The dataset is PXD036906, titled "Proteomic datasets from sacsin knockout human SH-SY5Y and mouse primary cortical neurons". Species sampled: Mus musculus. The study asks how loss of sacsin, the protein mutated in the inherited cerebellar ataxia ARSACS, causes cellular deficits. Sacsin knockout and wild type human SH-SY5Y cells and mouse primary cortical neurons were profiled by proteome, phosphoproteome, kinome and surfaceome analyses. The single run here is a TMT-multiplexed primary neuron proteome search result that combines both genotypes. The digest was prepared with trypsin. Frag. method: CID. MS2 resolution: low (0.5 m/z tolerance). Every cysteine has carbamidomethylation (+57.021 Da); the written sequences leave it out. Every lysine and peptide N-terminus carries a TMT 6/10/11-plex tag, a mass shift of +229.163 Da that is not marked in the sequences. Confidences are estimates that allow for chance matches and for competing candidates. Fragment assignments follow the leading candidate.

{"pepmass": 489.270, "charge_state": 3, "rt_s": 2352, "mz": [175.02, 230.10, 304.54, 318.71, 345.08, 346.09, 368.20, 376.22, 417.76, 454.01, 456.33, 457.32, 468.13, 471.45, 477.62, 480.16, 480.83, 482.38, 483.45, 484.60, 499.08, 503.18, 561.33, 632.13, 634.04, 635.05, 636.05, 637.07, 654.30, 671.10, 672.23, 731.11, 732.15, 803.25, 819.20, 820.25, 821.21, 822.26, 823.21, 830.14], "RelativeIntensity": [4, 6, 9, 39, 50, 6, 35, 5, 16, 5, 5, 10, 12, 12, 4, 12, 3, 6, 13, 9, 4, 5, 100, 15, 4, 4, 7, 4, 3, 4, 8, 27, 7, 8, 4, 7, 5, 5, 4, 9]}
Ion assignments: [(175.02, "y1"), (503.18, "y4"), (632.13, "y5"), (731.11, "y6"), (830.14, "y7"), (561.33, "y10++"), (345.08, "b1"), (499.08, "b3"), (636.05, "b4"), (318.71, "b4++"), (368.20, "b5++"), (417.76, "b6++"), (637.07, "b4 M+1"), (732.15, "y6 M+1")]
Match: DPGHVVEQLSR
How sure: very strong, 99%
Could also be: none close
Modifications: only the fixed ones
Chemical formula: C60[13C]4H105N18[15N]O20
Matched intensity: 65%
Cleavages seen: 7 of 10
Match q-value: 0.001
Source protein: Neuronal pentraxin-2 (Nptx2, O70340)
Location: 117-127
Protein's organism: Mus musculus
Order not fixed by the main ion series: P2-G3, Q8-S10